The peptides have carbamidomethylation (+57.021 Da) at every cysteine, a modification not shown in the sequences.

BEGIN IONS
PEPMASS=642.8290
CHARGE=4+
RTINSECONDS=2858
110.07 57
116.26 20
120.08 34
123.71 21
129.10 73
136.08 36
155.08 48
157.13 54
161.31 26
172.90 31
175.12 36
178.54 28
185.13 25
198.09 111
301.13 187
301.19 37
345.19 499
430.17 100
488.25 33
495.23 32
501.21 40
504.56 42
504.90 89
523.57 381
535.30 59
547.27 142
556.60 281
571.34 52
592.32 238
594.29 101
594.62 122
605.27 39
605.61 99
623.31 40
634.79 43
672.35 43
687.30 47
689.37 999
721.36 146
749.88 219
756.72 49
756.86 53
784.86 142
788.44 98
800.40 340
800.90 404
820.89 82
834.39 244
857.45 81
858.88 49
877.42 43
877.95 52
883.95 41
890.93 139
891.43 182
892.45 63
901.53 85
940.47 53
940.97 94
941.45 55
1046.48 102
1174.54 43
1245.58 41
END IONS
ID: YHEAWQKLCSAHGVLVPGGFGVR (very strong, 99%)
Mods: only the fixed ones | Protein: CTP synthase 1 (CTPS1, P17812) | Residues whose order the peaks leave open: Y1-H2, W5-H12, G19-V22
Fragment matches: immonium H at 110.07 | immonium F at 120.08 | immonium Y at 136.08 | internal PG at 155.08 | y1 at 175.12 | b2 at 301.13 | y7++ at 345.19 | b3 at 430.17 | b4 at 501.21 | b12+++ at 504.56 | b13+++ at 523.57 | y5 at 535.30 | b14+++ at 556.60 | y6 at 592.32 | b15+++ at 594.29 | b15+++ isotope at 594.62 | y7-NH3 at 672.35 | y7 at 689.37 | b13++ at 784.86 | y8 at 788.44 | b14++ at 834.39 | b15++ at 890.93 | b15++ isotope at 891.43 | y9 at 901.53 | b16++ at 940.47 | b16++ isotope at 940.97

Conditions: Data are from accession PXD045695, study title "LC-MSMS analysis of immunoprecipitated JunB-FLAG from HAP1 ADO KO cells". The sample was prepared from Homo sapiens. Experimental condition: strain: HAP1; material: cells; genotype: ADO knockout, transfected with JUNB-FLAG plasmid; health: chronic myelogenous leukemia derived cell line; treatment: non-targeting control siRNA; dose: 25 nM siRNA; medium: IMDM; extract: JUNB-FLAG immunoprecipitation (Flag-Trap), Arg-C digest. Run on Orbitrap Eclipse, fragmented with HCD.